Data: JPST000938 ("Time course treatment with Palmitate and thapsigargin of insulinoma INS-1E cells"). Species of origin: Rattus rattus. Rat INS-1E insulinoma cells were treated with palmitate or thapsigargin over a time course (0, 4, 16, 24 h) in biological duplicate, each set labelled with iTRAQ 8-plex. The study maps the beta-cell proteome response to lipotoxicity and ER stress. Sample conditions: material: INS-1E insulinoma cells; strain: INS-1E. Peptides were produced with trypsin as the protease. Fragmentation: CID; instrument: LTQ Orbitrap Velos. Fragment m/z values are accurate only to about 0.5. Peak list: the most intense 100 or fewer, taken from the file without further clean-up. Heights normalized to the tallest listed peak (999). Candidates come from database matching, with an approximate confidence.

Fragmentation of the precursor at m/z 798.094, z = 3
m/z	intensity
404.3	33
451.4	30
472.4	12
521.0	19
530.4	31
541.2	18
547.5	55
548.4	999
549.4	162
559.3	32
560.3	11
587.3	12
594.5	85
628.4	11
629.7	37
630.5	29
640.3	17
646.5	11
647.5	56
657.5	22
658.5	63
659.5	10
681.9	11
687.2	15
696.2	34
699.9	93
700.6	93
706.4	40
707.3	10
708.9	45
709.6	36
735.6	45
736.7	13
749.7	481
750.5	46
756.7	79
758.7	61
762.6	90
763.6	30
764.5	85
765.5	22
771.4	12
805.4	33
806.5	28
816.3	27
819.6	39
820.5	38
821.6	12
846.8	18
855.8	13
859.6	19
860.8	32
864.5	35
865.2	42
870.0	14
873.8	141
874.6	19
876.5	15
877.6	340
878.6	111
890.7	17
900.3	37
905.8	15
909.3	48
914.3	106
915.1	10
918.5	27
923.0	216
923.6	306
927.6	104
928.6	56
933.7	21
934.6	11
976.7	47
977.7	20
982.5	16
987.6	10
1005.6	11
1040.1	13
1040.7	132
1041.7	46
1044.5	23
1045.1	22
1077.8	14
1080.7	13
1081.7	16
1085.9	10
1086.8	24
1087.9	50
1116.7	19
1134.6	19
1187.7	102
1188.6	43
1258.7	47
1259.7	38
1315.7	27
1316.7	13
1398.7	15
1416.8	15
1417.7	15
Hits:
- [+304.2054]-VC[+57.0215]ALYIM[+31.9898]AGTVDDVPK[+304.2054] (confidence 70%)
- another sequence or form (confidence 30%)
Fragment matches: 451.4 y1 +K[+304.2054]; 548.4 y2 +P; 647.5 y3 +V; 762.6 y4 +D; 877.6 y5 +D; 976.7 y6 +V; 404.3 b1 +[+304.2054]-V; 1187.7 b7; 1258.7 b8 +A; 1315.7 b9 +G; 658.5 b9++; 708.9 b10++ +T; 873.8 b13++ +VDD; 923.0 b14++ +V; 699.9 b10-H2O++; 749.7 b11-H2O++; 864.5 b13-H2O++; 594.5 y9-H2O++ or b7++; 549.4 y2 isotope; 763.6 y4 isotope; 878.6 y5 isotope; 977.7 y6 isotope; 1259.7 b8 isotope; 1316.7 b9 isotope